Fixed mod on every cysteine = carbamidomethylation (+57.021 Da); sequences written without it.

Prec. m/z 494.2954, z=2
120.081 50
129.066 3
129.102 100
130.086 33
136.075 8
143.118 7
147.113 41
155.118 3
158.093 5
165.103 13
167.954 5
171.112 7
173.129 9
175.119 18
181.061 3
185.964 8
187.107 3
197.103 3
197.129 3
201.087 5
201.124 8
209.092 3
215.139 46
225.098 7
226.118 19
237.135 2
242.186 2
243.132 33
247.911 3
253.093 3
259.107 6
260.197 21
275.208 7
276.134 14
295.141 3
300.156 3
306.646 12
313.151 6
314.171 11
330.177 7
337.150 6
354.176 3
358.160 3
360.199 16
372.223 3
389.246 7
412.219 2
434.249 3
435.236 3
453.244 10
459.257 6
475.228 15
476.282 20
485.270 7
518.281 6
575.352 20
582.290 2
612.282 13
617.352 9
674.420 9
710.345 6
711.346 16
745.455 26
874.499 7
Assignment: IEAVVSNKK
Probability correct: 99%
Mods: none; Molecular formula: C43H78N12O14; Monoisotopic mass: 986.5760 Da; Mass error: +0.2 ppm; Bonds covered: 8 of 8; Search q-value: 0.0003; Protein: Phosphoribosylglycinamide formyltransferase (purN, Q73LG7); Position in protein: 32-40; Precursor neutral mass: 986.576 Da; Stretches of unproven order: none
Annotated peaks: 147.113 y1 +K | 275.208 y2 +K | 389.246 y3 +N | 476.282 y4 +S | 575.352 y5 +V | 674.420 y6 +V | 745.455 y7 +A | 874.499 y8 +E | 243.132 b2 +IE | 314.171 b3 +A | 129.102 y1-H2O | 130.086 y1-NH3 | 372.223 y3-NH3 | 459.257 y4-NH3 | 215.139 a2 | 300.156 int(EAV) | 330.177 int(SNK)

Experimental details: The specimen is from Treponema denticola ATCC 35405. Label-free proteomics of Treponema denticola outer membrane vesicles and cellular fractions to localise outer membrane proteins and lipoproteins. Whole cell samples are compared with other fractions across replicates. Sample conditions: strain: ATCC 35405. Protease: trypsin. How were the spectra acquired? On Q Exactive, using HCD.